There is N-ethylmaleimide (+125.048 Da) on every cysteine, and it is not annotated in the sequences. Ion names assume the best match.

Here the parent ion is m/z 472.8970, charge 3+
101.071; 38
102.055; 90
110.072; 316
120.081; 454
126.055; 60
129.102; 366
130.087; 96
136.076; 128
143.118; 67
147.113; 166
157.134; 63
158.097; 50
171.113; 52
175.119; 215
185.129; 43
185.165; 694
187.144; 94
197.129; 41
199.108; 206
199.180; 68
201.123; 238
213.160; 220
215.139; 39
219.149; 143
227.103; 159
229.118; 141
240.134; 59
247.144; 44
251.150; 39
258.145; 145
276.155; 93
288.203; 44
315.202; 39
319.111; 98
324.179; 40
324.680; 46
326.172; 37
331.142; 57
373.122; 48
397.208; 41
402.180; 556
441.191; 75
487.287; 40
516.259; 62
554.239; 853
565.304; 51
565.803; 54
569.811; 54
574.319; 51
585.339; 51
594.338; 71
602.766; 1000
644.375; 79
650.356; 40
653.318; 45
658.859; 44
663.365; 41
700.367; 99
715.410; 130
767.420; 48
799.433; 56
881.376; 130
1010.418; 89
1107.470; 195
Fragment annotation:
602.766 → y8^2+
554.239 → y7^2+
185.165 → a2
402.180 → y8^3+
110.072 → Imm-H
213.160 → b2
175.119 → y1
199.108 → internal PE-CO
1107.470 → y7
227.103 → internal PE
881.376 → y5
102.055 → Imm-E
1010.418 → y6
441.191 → y5^2+
516.259 → y3
653.318 → y4
288.203 → y2
197.129 → internal VP
Top hit: LVPPECHCLR, firm, 99%
Molecular formula: C62H97N17O17S2
Precursor error: +0.1 ppm
Share of listed intensity explained: 55%
Cleavages seen: 8 of 9
Order taken from the database: L1-V2

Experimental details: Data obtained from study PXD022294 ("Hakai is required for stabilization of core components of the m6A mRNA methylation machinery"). The sample analysed here came from Drosophila melanogaster. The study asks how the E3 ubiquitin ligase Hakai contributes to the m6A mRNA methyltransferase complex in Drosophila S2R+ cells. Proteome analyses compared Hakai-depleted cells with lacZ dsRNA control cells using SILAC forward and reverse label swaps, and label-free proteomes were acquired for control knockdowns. Conditions of this sample: strain: S2R+; material: cells; genotype: control knockdown (lacZ dsRNA). Digestion: trypsin. Fragment spectra were generated by HCD and measured on Q Exactive Plus.